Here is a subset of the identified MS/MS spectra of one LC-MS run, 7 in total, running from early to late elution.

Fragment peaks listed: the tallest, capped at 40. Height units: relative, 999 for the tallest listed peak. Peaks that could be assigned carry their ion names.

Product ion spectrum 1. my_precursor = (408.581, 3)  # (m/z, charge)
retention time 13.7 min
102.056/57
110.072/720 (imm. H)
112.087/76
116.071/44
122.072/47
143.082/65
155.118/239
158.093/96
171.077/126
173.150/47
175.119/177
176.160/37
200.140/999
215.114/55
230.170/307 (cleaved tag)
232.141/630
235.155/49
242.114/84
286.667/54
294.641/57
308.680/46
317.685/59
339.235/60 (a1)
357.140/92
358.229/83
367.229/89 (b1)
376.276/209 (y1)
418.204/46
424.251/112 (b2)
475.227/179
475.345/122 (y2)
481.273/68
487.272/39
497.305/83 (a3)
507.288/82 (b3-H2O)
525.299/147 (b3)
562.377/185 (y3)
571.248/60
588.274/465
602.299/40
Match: (+229.16)-HGTHSVK(+229.16) - almost certain, 99%
Elemental formula: C48[13C]8H92N14[15N]2O14
Residues the ladder does not order: none

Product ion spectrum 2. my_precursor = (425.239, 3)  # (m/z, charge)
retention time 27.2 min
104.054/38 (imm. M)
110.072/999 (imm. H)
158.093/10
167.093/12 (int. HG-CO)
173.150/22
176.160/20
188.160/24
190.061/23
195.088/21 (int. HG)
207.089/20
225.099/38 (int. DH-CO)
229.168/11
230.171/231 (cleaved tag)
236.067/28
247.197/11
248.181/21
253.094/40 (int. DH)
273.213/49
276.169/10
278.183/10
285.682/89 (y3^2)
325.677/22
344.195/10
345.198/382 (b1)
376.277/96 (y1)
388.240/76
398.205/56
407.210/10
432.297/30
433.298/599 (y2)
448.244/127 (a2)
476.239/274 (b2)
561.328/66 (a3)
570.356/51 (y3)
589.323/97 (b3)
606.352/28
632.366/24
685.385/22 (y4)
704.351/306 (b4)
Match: (+229.16)-DMLDHGK(+229.16) - almost certain, 99%
Elemental formula: C49[13C]8H94N12[15N]2O16S
Residues the ladder does not order: none

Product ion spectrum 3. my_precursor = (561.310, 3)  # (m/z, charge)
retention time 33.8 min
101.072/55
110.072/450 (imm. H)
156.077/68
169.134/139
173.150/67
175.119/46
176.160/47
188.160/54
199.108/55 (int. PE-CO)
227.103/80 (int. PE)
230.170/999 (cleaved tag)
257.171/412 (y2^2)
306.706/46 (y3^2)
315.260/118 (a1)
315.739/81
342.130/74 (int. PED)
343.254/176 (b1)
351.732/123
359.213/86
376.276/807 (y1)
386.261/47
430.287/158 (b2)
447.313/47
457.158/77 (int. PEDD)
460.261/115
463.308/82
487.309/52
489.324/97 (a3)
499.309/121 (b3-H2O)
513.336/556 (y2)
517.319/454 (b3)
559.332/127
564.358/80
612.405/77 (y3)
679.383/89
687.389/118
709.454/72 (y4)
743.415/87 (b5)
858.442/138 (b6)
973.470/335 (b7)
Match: (+229.16)-LSSPEDDPVHK(+229.16) - almost certain, 99%
Elemental formula: C68[13C]8H122N16[15N]2O24
Residues the ladder does not order: P4-E5

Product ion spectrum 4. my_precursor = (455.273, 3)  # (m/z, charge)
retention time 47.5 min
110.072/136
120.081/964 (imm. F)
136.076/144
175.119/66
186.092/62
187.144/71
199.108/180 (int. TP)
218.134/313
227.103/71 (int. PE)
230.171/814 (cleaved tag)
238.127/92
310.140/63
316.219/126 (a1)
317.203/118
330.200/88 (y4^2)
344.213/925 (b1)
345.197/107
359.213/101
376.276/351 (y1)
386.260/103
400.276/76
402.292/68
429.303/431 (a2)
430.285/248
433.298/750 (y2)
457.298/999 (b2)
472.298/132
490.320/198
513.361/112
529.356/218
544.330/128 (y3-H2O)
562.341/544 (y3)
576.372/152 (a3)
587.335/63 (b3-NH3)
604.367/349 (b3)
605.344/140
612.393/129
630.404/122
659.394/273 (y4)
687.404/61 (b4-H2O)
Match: (+229.16)-NLFTPEGK(+229.16) - almost certain, 99%
Elemental formula: C57[13C]8H104N12[15N]2O17
Residues the ladder does not order: none

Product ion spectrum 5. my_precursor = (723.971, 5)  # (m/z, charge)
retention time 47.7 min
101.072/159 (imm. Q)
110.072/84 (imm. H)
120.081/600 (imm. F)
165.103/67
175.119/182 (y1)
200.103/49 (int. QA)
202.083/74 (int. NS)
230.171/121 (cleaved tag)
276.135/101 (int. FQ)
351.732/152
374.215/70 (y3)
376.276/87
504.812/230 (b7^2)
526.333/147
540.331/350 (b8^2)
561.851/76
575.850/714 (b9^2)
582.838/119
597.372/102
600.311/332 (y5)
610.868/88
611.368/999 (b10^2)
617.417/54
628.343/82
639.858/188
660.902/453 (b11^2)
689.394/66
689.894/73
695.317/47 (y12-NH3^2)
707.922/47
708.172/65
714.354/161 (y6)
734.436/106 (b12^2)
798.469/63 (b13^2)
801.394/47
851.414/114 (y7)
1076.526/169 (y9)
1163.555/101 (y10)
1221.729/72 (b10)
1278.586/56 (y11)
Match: (+229.16)-RLLGPQNAAAVFQAQNSDVQDSPQHNPEQAR - almost certain, 99%
Elemental formula: C150[13C]4H244N49[15N]O51
Residues the ladder does not order: R1-N7, A14-Q20, P23-Q24, P27-E28, Q29-A30

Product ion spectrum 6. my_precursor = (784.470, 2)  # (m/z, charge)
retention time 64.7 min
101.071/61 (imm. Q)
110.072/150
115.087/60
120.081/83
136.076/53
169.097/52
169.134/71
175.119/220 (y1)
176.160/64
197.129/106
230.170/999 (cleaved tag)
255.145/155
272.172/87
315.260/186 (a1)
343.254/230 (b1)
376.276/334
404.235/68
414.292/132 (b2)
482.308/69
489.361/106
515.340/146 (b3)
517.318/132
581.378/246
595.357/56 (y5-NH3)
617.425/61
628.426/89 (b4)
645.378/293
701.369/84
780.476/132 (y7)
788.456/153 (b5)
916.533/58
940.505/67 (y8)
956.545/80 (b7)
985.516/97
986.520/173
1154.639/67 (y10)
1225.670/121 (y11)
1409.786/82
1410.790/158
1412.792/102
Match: (+229.16)-LATLC(+57.02)PAPVLQR - almost certain, 99%
Elemental formula: C67[13C]4H123N18[15N]O18S
Residues the ladder does not order: P6-A7, P8-Q11

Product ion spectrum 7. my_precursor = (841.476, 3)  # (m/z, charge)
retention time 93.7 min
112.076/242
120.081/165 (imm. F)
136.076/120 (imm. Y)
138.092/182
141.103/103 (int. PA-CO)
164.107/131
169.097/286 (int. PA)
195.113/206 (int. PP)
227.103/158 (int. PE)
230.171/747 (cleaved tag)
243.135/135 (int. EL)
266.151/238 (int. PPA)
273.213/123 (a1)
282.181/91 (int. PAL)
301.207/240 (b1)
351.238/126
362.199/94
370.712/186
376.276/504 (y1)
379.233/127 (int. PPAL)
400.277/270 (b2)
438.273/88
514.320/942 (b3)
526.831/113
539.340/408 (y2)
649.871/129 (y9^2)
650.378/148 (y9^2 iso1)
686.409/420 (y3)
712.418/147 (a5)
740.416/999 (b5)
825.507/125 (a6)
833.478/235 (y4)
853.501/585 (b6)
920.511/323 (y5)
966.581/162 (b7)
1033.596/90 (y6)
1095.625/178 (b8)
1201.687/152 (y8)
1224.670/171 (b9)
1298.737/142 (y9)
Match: (+229.16)-AVNPELLEEPPALSFFYK(+229.16) - almost certain, 99%
Elemental formula: C115[13C]8H186N22[15N]2O32
Residues the ladder does not order: P4-E5, P11-A12

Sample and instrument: The sample is from Mus musculus. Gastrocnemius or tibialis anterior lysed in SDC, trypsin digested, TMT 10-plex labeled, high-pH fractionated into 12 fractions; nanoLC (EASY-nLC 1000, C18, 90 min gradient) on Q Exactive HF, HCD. Sample conditions: material: skeletal muscle. Enzyme: trypsin. Mass spectrometer used: Q Exactive HF.